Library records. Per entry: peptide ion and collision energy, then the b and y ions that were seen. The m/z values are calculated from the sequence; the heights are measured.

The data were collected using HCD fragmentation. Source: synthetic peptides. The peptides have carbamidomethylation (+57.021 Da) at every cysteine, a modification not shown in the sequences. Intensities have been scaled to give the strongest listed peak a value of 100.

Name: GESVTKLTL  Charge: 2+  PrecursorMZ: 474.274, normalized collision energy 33
132.102 | 72 [y1] / 187.071 | 100 [b2] /
233.150 | 33 [y2] / 274.103 | 26 [b3] /
474.329 | 15 [y4] / 575.376 | 93 [y5] /
674.445 | 17 [y6] / 715.398 | 18 [b7] /
761.477 | 36 [y7] / 816.446 | 12 [b8]

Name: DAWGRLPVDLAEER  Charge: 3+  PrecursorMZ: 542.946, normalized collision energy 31
175.119 | 10 [y1] / 187.071 | 13 [b2] /
252.624 | 1 [y4^2] / 304.162 | 16 [y2] /
350.182 | 3 [b6^2] / 373.151 | 1 [b3] /
398.709 | 6 [b7^2] / 433.204 | 16 [y3] /
448.243 | 1 [b8^2] / 464.740 | 4 [y8^2] /
504.241 | 36 [y4] / 586.273 | 6 [b5] /
599.333 | 5 [y10^2] / 617.325 | 32 [y5] /
627.844 | 87 [y11^2] / 699.357 | 18 [b6] /
720.883 | 100 [y12^2] / 732.352 | 46 [y6] /
831.421 | 6 [y7] / 895.478 | 7 [b8] /
928.473 | 7 [y8] / 1010.505 | 17 [b9] /
1041.557 | 3 [y9]

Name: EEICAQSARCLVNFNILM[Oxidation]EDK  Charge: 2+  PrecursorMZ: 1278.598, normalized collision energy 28
262.140 | 38 [y2] / 538.218 | 84 [y4] /
651.302 | 57 [y5] / 878.429 | 50 [y7] /
953.451 | 70 [b16^2] / 1012.998 | 24 [y17^2] /
1045.473 | 37 [b9] / 1093.014 | 26 [y18^2] /
1139.540 | 69 [y9] / 1149.556 | 74 [y19^2] /
1205.504 | 50 [b10] / 1205.545 | 50 [b20^2] /
1214.077 | 27 [y20^2] / 1238.609 | 41 [y10] /
1318.588 | 25 [b11] / 1417.656 | 100 [b12] /
1531.699 | 40 [b13] / 1678.768 | 65 [b14] /
1825.894 | 27 [y15] / 1905.895 | 63 [b16]

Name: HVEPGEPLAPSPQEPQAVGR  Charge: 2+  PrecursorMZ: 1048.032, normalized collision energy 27
232.140 | 17 [y2] / 237.135 | 58 [b2] /
366.177 | 100 [b3] / 627.357 | 32 [y6] /
649.294 | 89 [b6] / 723.889 | 15 [y14^2] /
859.431 | 19 [b8] / 865.447 | 46 [y17^2] /
929.968 | 42 [y18^2] / 930.468 | 91 [b9] /
981.511 | 20 [y9] / 1114.553 | 6 [b11] /
1165.596 | 97 [y11] / 1236.633 | 25 [y12] /
1446.770 | 82 [y14] / 1468.707 | 15 [b14] /
1729.887 | 89 [y17] / 1858.929 | 27 [y18] /
1863.924 | 6 [b18]